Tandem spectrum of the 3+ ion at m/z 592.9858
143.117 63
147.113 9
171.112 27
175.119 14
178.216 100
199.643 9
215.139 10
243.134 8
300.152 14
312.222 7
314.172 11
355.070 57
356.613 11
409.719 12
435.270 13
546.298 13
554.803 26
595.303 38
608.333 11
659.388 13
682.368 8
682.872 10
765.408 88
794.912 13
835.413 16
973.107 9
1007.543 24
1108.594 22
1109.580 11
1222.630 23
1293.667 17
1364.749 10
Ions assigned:
175.119 → y1 +R
435.270 → y3 +FI
595.303 → y4 +C[Carbamidomethyl]
765.408 → y6 +GI
1007.543 → y7 +K[GG]
1108.594 → y8 +T
554.803 → y8 2+
1222.630 → y9 +N
1293.667 → y10 +A
171.112 → b2 +AV
300.152 → b3 +E
794.912 → y13-H2O 2+
143.117 → a2
215.139 → internal-EL-CO
243.134 → internal-EL
314.172 → internal-ELA
Candidate sequences: {"AVELAANTK[GG]GIC[Carbamidomethyl]FIR": "99%"}
Chemical formula: C77H129N23O23S
Calculated mass: 1775.9352 Da
Precursor error: +0.2 ppm
Backbone bonds with an ion: 10 of 14
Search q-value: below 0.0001
Source protein: Transketolase (TKT, P29401)
Location: 457-471

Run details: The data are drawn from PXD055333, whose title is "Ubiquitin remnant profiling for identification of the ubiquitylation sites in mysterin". Source species: Homo sapiens. The sample: strain: HEK293T; material: cells; genotype: mysterin RZ finger mutant (H4509A) overexpression; extract: K-ε-GG ubiquitin remnant peptide enrichment. Protein digestion was performed with trypsin. Acquired on Orbitrap Fusion Lumos with HCD.